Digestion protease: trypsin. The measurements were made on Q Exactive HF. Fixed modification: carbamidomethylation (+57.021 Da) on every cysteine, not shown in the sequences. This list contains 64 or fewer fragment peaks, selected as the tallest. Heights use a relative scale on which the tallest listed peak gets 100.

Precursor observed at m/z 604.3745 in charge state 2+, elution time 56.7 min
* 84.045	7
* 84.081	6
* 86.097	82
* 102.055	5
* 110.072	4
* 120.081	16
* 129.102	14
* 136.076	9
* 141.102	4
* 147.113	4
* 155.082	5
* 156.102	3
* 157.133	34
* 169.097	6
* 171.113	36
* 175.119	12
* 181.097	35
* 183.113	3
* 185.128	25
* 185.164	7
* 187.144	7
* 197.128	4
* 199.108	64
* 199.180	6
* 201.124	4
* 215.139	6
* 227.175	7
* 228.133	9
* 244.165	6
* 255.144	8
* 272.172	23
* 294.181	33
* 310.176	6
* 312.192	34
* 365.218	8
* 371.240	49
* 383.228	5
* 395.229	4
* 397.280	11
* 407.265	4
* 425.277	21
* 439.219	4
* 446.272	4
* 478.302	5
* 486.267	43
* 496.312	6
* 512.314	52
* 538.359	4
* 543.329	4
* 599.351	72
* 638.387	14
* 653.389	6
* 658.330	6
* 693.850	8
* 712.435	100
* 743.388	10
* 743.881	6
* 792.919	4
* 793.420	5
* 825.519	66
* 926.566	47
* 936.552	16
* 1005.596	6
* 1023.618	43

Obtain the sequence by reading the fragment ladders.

Given a precursor m/z of 604.3745 and a charge of 2+, the neutral mass equals 1206.734 Da.

Stepping through the y ions from the C-terminus, beginning from water plus a proton (19.018):
y1 175.119: +156.101 = R
y2 272.172: +97.053 = P
y3 371.240: +99.068 = V
y4 486.267: +115.027 = D
y5 599.351: +113.084 = L/I
y6 712.435: +113.084 = L/I
y7 825.519: +113.084 = L/I
y8 926.566: +101.047 = T
y9 1023.618: +97.052 = P
From the final y ion to the full peptide (MH+): 184.12 = maybe A + L/I; order not shown

b-ion series, N-terminus onward, starting at 1.007 (a proton):
b2 185.128: +184.121 = maybe A + L/I; order not shown
b4 383.228: +198.100 = maybe P + T; order not shown
b5 496.312: +113.084 = L/I

Combined: {184.121}PTLLLDVPR. These steps give only the mass of each gap. Mass does not tell L from I, so L stands for either.

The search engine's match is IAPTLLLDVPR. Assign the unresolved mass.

IA weighs 184.121, for the gap of 184.121.
Whole peptide: calculated 1206.734 Da, measured 1206.734.

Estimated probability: 99%
Marked peaks:
712.435: y6
86.097: immonium L/I
599.351: y5
825.519: y7
199.108: int(PT)
512.314: y9++
371.240: y3
926.566: y8
486.267: y4
1023.618: y9
171.113: int(PT-CO)
181.097: int(PT-H2O)
312.192: int(PTL)
157.133: a2
294.181: int(PTL-H2O)
185.128: b2
272.172: y2
425.277: int(PTLL)
175.119: y1
255.144: y2-NH3
365.218: b4-H2O
187.144: int(TL-CO)
227.175: int(LL)
653.389: int(PTLLLD)
215.139: int(TL)
199.180: int(LL-CO)
169.097: int(AP)
496.312: b5
383.228: b4
478.302: b5-H2O
197.128: int(VP)
141.102: int(AP-CO)
538.359: int(PTLLL)